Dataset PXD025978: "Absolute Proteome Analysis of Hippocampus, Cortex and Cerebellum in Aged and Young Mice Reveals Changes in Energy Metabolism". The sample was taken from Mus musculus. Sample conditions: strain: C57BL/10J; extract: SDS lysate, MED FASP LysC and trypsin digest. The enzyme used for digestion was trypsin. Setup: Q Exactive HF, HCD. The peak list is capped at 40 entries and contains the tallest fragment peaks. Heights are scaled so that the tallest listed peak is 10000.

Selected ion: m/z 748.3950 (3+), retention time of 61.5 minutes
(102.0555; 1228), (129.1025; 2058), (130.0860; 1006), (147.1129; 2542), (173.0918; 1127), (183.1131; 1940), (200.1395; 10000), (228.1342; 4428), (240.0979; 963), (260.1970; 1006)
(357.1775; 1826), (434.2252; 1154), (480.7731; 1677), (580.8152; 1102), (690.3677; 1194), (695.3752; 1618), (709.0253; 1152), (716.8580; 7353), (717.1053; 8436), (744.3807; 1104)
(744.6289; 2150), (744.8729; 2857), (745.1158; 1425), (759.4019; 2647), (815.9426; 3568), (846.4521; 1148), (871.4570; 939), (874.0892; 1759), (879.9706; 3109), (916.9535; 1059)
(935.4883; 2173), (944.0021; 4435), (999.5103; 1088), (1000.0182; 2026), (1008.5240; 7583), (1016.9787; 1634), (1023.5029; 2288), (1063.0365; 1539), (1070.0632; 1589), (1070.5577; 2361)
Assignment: NLEQQIQARNTTGVTEEALK
Confidence: confident
Formula: C93H159N29O35 | Theoretical neutral mass: 2242.1553 Da | Cleavages seen: 10 of 19 | Measured neutral mass: 2242.163 Da | Residues whose order the peaks leave open: N1-L2, A8-T12, G13-V14, T15-A18
Assignments: immonium E (102.0555), y1-H2O (129.1025), y1-NH3 (130.0860), y1 (147.1129), a2 (200.1395), b2 (228.1342), y2 (260.1970), b3 (357.1775), y6 (690.3677), y13^2+ (695.3752), y14^2+ (759.4019), y15^2+ (815.9426), y8 (846.4521), y16-NH3^2+ (871.4570), y16^2+ (879.9706), y17-NH3^2+ (935.4883), y17^2+ (944.0021), y18-H2O^2+ (999.5103), y18-NH3^2+ (1000.0182), y18^2+ (1008.5240)